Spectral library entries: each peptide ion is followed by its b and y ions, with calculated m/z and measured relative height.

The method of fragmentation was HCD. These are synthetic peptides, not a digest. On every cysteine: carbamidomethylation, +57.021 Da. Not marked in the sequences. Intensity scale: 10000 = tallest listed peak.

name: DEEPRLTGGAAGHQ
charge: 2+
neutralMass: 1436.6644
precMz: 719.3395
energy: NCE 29
mz: [1291.6025, 1154.5437, 1097.5222, 1064.5596, 1026.4851, 955.4479, 898.4265, 841.4050, 811.4057, 740.3574, 698.3217, 661.8260, 646.3049, 627.2733, 597.3047, 577.7755, 549.2647, 540.2525, 532.7834, 513.7462, 483.2310, 412.1939, 374.1194, 341.1568, 284.1353, 245.0768, 147.0764]
intensity: [435, 7500, 2500, 544, 1305, 326, 326, 544, 326, 326, 761, 6089, 10000, 544, 3262, 326, 326, 435, 9023, 435, 435, 1740, 435, 3152, 5327, 1305, 2717]
ann: ["b(13)", "b(12)", "b(11)", "y(11)", "b(10)", "b(9)", "b(8)", "b(7)", "y(9)", "b(6)", "y(8)", "y(13)^2+", "b(13)^2+", "b(5)", "y(12)^2+", "b(12)^2+", "b(11)^2+", "y(6)", "y(11)^2+", "b(10)^2+", "y(5)", "y(4)", "b(3)", "y(3)", "y(2)", "b(2)", "y(1)"]

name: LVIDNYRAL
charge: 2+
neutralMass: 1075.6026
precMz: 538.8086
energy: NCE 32
mz: [963.5258, 874.4781, 864.4574, 751.3734, 636.3464, 522.3035, 432.7323, 359.2401, 326.2438, 213.1598, 203.1390]
intensity: [900, 100, 10000, 5000, 2600, 600, 500, 300, 100, 4399, 100]
ann: ["y(8)", "b(7)", "y(7)", "y(6)", "y(5)", "y(4)", "y(7)^2+", "y(3)", "b(3)", "b(2)", "y(2)"]

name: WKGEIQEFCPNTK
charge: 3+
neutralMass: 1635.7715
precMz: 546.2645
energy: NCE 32
mz: [1023.4564, 1018.4993, 895.3978, 871.4308, 766.3552, 742.3882, 725.8534, 619.2868, 614.3297, 501.2456, 459.2562, 436.2191, 383.6812, 371.6978, 362.2034, 315.1815, 310.1471, 307.6685, 248.1605, 230.1317, 147.1128]
intensity: [200, 200, 3101, 1000, 3201, 600, 200, 4299, 1500, 2000, 10000, 200, 300, 500, 800, 700, 700, 400, 1200, 200, 1500]
ann: ["y(8)", "b(8)", "y(7)", "b(7)", "y(6)", "b(6)", "y(12)^2+", "y(5)", "b(5)", "b(4)", "y(4)", "b(7)^2+", "y(6)^2+", "b(6)^2+", "y(3)", "b(2)", "y(5)^2+", "b(5)^2+", "y(2)", "y(4)^2+", "y(1)"]

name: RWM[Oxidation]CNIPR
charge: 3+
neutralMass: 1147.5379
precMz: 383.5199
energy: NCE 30
mz: [764.2967, 659.3293, 650.2537, 499.2987, 490.2231, 385.2558, 343.1877, 272.1717, 245.6152, 175.1190, 136.5895]
intensity: [1600, 1000, 600, 1700, 4299, 2500, 1899, 10000, 2200, 4199, 400]
ann: ["b(5)", "y(5)", "b(4)", "y(4)", "b(3)", "y(3)", "b(2)", "y(2)", "b(3)^2+", "y(1)", "y(2)^2+"]

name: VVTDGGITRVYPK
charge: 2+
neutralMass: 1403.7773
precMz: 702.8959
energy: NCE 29
mz: [1206.6477, 1161.6262, 1105.6000, 998.5629, 990.5731, 933.5516, 899.4945, 763.4461, 653.3617, 603.8275, 553.3036, 499.7851, 495.7902, 450.2509, 407.2289, 244.1656, 199.1441, 147.1128]
intensity: [6431, 7856, 3572, 2142, 3572, 714, 1428, 1428, 2856, 9287, 1428, 714, 3572, 1428, 714, 10000, 4285, 2142]
ann: ["y(11)", "b(11)", "y(10)", "b(10)", "y(9)", "y(8)", "b(9)", "y(6)", "y(12)^2+", "y(11)^2+", "y(10)^2+", "b(10)^2+", "y(9)^2+", "b(9)^2+", "y(3)", "y(2)", "b(2)", "y(1)"]

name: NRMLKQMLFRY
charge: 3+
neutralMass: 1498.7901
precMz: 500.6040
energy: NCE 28
mz: [902.4699, 857.4338, 771.4294, 729.3752, 643.3708, 615.3303, 598.3348, 515.2759, 508.2806, 493.2680, 485.2507, 451.7386, 429.2206, 402.1918, 386.2184, 338.1823, 322.1891, 299.6710, 271.1513, 243.1290, 182.0812]
intensity: [500, 3667, 500, 10000, 9165, 333, 6333, 6333, 333, 667, 5000, 1666, 667, 1166, 4666, 1833, 500, 333, 667, 167, 5498]
ann: ["b(7)", "y(6)", "b(6)", "y(5)", "b(5)", "y(9)^2+", "y(4)", "b(4)", "b(8)^2+", "y(7)^2+", "y(3)", "b(7)^2+", "y(6)^2+", "b(3)", "b(6)^2+", "y(2)", "b(5)^2+", "y(4)^2+", "b(2)", "y(3)^2+", "y(1)"]

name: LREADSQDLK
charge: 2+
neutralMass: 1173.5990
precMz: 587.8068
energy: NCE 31
mz: [1028.5007, 915.4166, 905.4211, 800.3897, 776.3785, 705.3414, 672.3311, 590.3144, 585.2991, 470.2722, 458.2120, 400.6985, 399.2350, 375.2238, 336.6692, 270.1924, 260.1969, 147.1128]
intensity: [1801, 10000, 500, 700, 100, 100, 400, 1500, 2800, 200, 800, 200, 100, 500, 100, 200, 4500, 2400]
ann: ["b(9)", "b(8)", "y(8)", "b(7)", "y(7)", "y(6)", "b(6)", "y(5)", "b(5)", "b(4)", "b(8)^2+", "b(7)^2+", "b(3)", "y(3)", "b(6)^2+", "b(2)", "y(2)", "y(1)"]